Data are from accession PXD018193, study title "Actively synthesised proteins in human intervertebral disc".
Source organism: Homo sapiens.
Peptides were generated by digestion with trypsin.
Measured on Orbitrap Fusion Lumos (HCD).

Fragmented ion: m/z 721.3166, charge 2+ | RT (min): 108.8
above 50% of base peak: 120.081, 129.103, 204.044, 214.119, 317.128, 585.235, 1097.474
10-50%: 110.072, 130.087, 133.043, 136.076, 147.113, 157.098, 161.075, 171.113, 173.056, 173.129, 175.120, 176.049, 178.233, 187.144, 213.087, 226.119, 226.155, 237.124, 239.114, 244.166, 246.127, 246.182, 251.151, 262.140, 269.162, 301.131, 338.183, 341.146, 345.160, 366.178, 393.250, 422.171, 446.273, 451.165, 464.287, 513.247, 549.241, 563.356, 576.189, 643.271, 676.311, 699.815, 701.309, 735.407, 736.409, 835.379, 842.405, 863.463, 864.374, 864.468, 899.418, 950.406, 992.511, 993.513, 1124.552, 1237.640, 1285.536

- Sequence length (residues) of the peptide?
  11 residues.

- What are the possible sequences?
  1. [+43.0058]-LGMFDLHYC[+57.0215]DK	highly likely, 85%

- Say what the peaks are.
  110.07 = immonium H, 120.08 = immonium F, 129.10 = a1, 130.09 = y1-NH3, 133.04 = immonium C(cam), 136.08 = immonium Y, 147.11 = y1, 157.10 = b1, 214.12 = b2, 251.15 = int. LH, 262.14 = y2, 301.13 = int. HY, 345.16 = b3, 366.18 = int. DLH, 422.17 = y3, 451.17 = int. GMFD, 513.25 = int. FDLH, 549.24 = y8^2+, 576.19 = int. HYC[+57.0215]D, 585.24 = y4, 643.27 = y10^2+, 835.38 = y6, 950.41 = y7, 1097.47 = y8, 1285.54 = y10

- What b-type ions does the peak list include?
  b1, b2 and b3.

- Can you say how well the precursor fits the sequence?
  Theory gives m/z 721.3156; the error is then +1.4 ppm.

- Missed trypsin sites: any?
  Missed sites: 0.